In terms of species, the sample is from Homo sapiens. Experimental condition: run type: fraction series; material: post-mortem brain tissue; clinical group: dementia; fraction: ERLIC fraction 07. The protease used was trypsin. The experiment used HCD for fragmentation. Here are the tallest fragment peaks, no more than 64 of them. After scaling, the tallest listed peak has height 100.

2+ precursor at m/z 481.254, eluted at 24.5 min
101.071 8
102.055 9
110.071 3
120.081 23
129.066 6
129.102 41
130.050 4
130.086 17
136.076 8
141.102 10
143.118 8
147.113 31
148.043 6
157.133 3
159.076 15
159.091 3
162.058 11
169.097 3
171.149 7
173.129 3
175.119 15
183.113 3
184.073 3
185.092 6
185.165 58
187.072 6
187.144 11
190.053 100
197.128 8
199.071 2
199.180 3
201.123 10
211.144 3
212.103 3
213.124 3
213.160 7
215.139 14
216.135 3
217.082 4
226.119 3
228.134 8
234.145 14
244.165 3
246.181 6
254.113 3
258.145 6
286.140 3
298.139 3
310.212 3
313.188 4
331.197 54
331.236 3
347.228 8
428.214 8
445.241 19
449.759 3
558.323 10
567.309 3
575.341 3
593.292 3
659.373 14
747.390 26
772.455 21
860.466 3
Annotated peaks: y(1) +K 147.113, y(2) +S 234.145, y(3) +P 331.197, y(4) +N 445.241, y(5) +I 558.323, y(6) +T 659.373, y(7) +L 772.455, b(1) +[+42.0106]-M[+15.9949] 190.053, y(1)-H2O 129.102, y(1)-NH3 130.086, y(2)-H2O 216.135, y(3)-H2O 313.188, y(4)-NH3 428.214, a(1) 162.058, PS internal 185.092, LT-CO internal 187.144, LT-H2O internal 197.128, NP internal 212.103, LT internal 215.139, IN internal 228.134
Match: [+42.0106]-M[+15.9949]LTINPSK (99%)
PTMs: acetylation on the N-terminus and oxidation on M1
Monoisotopic mass: 960.4950 Da
Bonds covered: 7 of 7
Protein: Calcium/calmodulin-dependent protein kinase type II subunit alpha (CAMK2A, Q9UQM7)
Taxon: Homo sapiens
Measured neutral mass: 960.493 Da